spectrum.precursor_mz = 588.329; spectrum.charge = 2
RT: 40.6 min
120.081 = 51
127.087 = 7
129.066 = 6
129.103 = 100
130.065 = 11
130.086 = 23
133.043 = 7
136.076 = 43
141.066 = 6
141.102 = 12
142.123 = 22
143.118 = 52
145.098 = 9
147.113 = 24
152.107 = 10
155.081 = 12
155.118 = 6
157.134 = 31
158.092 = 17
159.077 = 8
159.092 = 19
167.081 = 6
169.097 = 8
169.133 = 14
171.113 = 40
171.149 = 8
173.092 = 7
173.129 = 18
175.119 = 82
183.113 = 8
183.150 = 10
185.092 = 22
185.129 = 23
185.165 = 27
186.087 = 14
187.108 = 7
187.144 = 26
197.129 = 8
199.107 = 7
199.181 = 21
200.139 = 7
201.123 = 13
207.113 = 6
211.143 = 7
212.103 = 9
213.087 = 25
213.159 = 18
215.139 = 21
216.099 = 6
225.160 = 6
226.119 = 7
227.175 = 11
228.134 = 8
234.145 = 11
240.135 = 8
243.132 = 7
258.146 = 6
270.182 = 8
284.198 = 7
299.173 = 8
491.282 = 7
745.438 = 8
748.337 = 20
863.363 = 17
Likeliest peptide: AVVANMVTGVSK (fairly confident)
PTMs: none; Share of listed intensity explained: 25%; Backbone bonds with an ion: 5 of 11; Order not shown by the fragments: A1-V2, A4-V7, T8-V10
Ions assigned:
* 129.103 = y1-H2O
* 143.118 = a2
* 171.113 = b2
* 147.113 = y1
* 130.086 = y1-NH3
* 234.145 = y2
* 270.182 = b3
* 491.282 = y5

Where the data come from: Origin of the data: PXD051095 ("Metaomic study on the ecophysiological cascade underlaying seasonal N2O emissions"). The sample: organism: wastewater treatment plant microbial community; extract: total protein, tryptic peptides. Proteolysis: trypsin. Spectra from Q Exactive Plus, fragmentation method HCD.